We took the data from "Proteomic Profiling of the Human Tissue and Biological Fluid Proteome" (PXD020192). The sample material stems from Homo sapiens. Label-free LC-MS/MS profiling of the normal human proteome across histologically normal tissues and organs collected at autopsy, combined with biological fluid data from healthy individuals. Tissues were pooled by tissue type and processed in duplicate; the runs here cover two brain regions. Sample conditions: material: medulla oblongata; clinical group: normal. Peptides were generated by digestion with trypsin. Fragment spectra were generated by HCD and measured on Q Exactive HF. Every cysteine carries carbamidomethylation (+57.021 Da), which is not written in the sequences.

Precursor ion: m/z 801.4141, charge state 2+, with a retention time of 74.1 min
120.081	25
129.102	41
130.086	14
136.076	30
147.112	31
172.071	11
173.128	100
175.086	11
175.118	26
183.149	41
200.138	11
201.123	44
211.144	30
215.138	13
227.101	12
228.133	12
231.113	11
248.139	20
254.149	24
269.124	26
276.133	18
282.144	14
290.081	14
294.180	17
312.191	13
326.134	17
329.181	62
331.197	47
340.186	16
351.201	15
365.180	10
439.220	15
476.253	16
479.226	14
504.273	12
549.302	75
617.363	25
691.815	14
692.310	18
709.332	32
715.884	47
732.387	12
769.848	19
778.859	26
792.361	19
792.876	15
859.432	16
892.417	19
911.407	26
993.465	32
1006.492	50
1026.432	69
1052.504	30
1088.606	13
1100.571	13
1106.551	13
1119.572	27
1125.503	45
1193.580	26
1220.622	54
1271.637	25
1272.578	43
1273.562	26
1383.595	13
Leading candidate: GNPITIFQERDPSK, probability 99%
Modifications: none
Chemical formula: C70H112N20O23
Mass error: -4.5 ppm
Share of listed intensity explained: 27%
Cleavages seen: 8 of 13
Protein match: Glyceraldehyde-3-phosphate dehydrogenase (GAPDH, P04406)
Measured neutral mass: 1600.814 Da
Cleavage: one end was not made by the enzyme
Fragment annotation:
- 120.081: imm F
- 129.102: y1-H2O
- 130.086: y1-NH3
- 147.112: y1
- 172.071: b2
- 269.124: b3
- 294.180: internal PIT-H2O
- 312.191: internal PIT
- 331.197: y3
- 365.180: b4-NH3
- 715.884: y12++
- 859.432: y7
- 1006.492: y8
- 1119.572: y9
- 1220.622: y10
- 1271.637: b11